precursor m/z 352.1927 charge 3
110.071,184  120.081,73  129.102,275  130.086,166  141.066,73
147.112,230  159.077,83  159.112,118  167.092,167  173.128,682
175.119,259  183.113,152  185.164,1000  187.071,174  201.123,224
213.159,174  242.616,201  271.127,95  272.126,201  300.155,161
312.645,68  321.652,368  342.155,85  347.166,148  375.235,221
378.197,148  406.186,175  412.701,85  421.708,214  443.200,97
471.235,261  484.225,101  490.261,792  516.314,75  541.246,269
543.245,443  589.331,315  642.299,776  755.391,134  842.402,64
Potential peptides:
- VLSLTGHGN[+0.9840]R - near certain
Mods: deamidation on N9; Error: -0.4 ppm; Species: Dictyostelium discoideum; Measured neutral mass: 1053.556 Da; Order not fixed by the main ion series: V1-L2, G8-N9
Peak annotations: 110.07: imm. H; 141.07: TG-H2O internal; 159.08: TG internal; 173.13: LS-CO internal; 175.12: y1; 183.11: LS-H2O internal; 185.16: a2; 201.12: LS internal; 213.16: b2; 242.62: y4^2; 271.13: y5^2; 312.65: y6-H2O^2; 321.65: y6^2; 347.17: y3; 378.20: y7^2; 412.70: y8-H2O^2; 421.71: y8^2; 484.23: y4; 541.25: y5; 642.30: y6; 842.40: y8

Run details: Species in the dataset: Dictyostelium discoideum and Salmonella enterica subsp. enterica serovar Typhimurium str. 14028S. Experimental condition: fraction: gel slice 7. enzyme=trypsin. MS instrument: Q Exactive | fragmentation: HCD.